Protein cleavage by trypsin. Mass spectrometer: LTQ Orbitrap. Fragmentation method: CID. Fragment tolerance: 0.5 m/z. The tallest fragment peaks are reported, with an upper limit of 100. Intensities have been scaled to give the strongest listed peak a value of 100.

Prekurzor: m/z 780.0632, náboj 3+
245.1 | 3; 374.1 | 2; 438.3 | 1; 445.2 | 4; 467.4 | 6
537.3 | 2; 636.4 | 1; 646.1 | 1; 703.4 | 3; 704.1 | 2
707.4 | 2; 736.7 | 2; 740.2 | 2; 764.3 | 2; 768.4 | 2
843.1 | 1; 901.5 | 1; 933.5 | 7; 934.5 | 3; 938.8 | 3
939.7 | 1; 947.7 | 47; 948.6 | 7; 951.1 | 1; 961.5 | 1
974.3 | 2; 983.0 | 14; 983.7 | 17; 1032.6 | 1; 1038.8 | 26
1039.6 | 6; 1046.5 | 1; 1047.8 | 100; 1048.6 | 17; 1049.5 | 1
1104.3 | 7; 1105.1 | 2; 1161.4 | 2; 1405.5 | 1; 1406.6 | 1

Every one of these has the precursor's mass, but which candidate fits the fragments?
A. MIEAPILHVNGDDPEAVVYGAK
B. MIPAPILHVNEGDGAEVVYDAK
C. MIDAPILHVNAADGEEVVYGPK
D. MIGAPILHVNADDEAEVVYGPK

Which one? A, MIEAPILHVNGDDPEAVVYGAK.

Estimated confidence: 0.99
Identified fragments: b2 (245.1), y4 (438.3), b4 (445.2), y9^2+ (467.4), y6 (636.4), b13^2+ (703.4), y7 (707.4), b7 (768.4), y9 (933.5), y9 isotope (934.5), y18^2+ (947.7), y19^2+ (983.0), y20-18^2+ (1038.8), y20^2+ (1047.8), y10 (1048.6), y10 isotope (1049.5), y21^2+ (1104.3)